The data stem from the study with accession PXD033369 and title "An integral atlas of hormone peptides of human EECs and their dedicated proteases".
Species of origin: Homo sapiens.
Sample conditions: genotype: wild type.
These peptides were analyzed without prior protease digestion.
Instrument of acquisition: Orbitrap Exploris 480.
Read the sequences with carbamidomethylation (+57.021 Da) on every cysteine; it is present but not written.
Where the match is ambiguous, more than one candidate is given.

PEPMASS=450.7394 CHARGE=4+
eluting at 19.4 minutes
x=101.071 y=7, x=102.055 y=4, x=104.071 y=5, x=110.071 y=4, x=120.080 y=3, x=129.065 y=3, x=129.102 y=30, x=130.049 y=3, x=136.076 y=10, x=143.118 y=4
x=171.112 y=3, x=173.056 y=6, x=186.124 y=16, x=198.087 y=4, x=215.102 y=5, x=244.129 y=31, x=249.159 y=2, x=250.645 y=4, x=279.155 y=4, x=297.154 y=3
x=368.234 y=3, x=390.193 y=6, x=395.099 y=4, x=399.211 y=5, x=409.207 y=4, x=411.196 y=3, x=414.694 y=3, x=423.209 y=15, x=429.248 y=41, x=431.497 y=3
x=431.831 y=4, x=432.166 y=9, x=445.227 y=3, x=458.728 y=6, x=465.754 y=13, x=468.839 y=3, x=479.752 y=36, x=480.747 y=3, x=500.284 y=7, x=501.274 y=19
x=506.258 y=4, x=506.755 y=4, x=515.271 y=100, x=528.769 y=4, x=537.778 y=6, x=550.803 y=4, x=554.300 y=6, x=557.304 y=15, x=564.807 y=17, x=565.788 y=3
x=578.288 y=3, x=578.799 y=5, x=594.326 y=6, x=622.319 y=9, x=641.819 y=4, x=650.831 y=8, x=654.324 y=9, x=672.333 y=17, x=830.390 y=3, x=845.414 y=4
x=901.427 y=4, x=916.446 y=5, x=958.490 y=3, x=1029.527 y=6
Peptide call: KGESRSEALAVDGAGKPGA (99%)
Error: +6.2 ppm | Bonds covered: 9 of 18 | Protein match: Chromogranin-A (CHGA, P10645) | Position in protein: 267-285 | Residues whose order the peaks leave open: K1-G2, E3-A8, G15-K16, P17-A19
Annotation: 102.055 [Imm-E], 129.065 [y2-H2O+], 143.118 [internal-AV-CO], 171.112 [internal-AV], 173.056 [internal-DG], 186.124 [b2+], 215.102 [internal-VD], 244.129 [y3+], 250.645 [y6++], 279.155 [y7++], 297.154 [b3-H2O+], 414.694 [b8-NH3++], 423.209 [b8++], 429.248 [y5+], 479.752 [b9++], 500.284 [y6+], 506.755 [b10-NH3++], 515.271 [b10++], 557.304 [y7+], 564.807 [b11++], 622.319 [b12++], 641.819 [b13-H2O++], 650.831 [b13++], 654.324 [y8-H2O+], 672.333 [y8+], 845.414 [b8+], 958.490 [b9+], 1029.527 [b10+]